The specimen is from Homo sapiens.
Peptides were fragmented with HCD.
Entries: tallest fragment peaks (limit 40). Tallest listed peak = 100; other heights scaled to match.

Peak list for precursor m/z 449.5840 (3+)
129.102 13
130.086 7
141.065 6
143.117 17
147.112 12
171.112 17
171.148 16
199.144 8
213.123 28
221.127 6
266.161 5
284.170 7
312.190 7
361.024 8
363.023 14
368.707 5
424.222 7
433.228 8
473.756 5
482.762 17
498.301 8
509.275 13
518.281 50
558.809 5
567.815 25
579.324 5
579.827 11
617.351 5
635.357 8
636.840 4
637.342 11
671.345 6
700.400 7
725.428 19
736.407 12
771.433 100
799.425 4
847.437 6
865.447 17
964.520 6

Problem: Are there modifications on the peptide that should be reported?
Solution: Yes. The peptide carries the following: acetylation on the N-terminus.

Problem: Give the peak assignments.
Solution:
  518.281 y9++
  213.123 b2
  567.815 y10++
  171.112 internal VA
  482.762 y8++
  865.447 y7
  143.117 internal VA-CO
  171.148 internal VV-CO
  509.275 y9-H2O++
  129.102 y1-H2O
  736.407 y6
  147.112 y1
  635.357 y5
  199.144 internal VV
  433.228 y7++
  498.301 y4
  312.190 b3
  130.086 y1-NH3
  284.170 y2
  424.222 y7-H2O++
  847.437 y7-H2O
  964.520 y8
  368.707 y6++
  558.809 y10-H2O++
  473.756 y8-H2O++
  617.351 y11++
  266.161 y2-H2O

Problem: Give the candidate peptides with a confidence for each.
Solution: [Acetyl]-AVVAVETHTIHK
Confidence: 0.99
Close rivals: none in contention

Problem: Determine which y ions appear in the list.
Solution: y1, y2, y4, y5, y6, y7, y8, y9, y10 and y11.